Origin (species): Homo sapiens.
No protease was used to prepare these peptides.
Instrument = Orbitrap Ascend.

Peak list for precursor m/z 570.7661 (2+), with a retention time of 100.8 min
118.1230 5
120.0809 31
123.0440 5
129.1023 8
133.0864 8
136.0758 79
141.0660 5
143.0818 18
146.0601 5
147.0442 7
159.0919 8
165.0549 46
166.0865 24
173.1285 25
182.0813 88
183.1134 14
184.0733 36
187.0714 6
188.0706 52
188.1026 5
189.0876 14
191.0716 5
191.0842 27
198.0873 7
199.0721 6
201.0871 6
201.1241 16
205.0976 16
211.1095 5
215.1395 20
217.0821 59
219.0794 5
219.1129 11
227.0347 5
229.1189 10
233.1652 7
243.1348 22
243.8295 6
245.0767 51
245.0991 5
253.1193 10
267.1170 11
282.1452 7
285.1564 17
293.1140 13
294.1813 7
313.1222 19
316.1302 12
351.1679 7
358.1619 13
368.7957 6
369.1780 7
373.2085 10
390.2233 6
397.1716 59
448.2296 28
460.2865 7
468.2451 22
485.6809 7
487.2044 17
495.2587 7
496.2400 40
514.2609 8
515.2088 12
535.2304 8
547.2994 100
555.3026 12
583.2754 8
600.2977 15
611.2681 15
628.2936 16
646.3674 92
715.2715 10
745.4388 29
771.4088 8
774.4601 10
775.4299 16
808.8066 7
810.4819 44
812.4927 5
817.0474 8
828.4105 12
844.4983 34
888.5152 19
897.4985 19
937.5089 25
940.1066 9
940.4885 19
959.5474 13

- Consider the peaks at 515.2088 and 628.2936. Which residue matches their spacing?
  Peak-to-peak difference 113.0848; matches leucine or isoleucine (L/I), residue mass 113.0841.

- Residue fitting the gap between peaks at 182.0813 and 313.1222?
  Gap of 131.0409 observed, consistent with residue mass 131.0405 for methionine (M).

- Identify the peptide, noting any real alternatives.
  DEVNGLISMY (98%)

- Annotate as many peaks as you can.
  136.08 imm. Y
182.08 y1
217.08 a2
245.08 b2
285.16 NGL internal
313.12 y2
515.21 b5
600.30 a6
611.27 b6-NH3
628.29 b6
828.41 b8

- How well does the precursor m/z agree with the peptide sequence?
  Calculated m/z 570.7657 implies an error of +0.7 ppm.

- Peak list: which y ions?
  y1 and y2.

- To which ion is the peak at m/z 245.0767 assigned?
  At m/z 245.0767 the ion is b2, which denotes the first 2 residues (DE), charge 1+.